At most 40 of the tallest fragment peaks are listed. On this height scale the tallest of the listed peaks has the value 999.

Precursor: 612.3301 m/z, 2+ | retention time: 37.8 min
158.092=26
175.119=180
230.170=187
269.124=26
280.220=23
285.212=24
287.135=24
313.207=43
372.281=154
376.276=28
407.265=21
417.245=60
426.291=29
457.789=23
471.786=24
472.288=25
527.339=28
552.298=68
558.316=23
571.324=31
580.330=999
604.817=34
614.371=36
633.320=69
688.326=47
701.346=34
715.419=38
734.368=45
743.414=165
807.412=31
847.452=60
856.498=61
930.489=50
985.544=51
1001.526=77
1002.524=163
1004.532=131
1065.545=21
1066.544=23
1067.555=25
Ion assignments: y1 +R 175.119; y3 +LE 417.245; y5 +SE 633.320; y6 +T 734.368; y7 +I 847.452; b5 807.412; y1-NH3 158.092; y2-NH3 287.135; b2-CH4SO 426.291; b3-CH4SO 527.339; b4-CH4SO 614.371; b5-CH4SO 743.414; b6-CH4SO 856.498; b7-CH4SO 985.544; prec-CH4SO(2+) 580.330; intact tag 230.170
Likeliest peptide: (+229.16)-M(+15.99)ITSELER
Conf.: almost certain
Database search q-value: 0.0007 | Protein's organism: Drosophila melanogaster

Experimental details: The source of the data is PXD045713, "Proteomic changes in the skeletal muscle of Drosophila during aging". The sample derives from Drosophila melanogaster. Sample details: run type: fraction series; strain: w1118; material: thorax (skeletal muscle), male; mixed conditions: age 1 week and 8 weeks; fraction: 7. The proteins were cleaved with trypsin. Fragmentation by HCD; spectra measured on Orbitrap Fusion.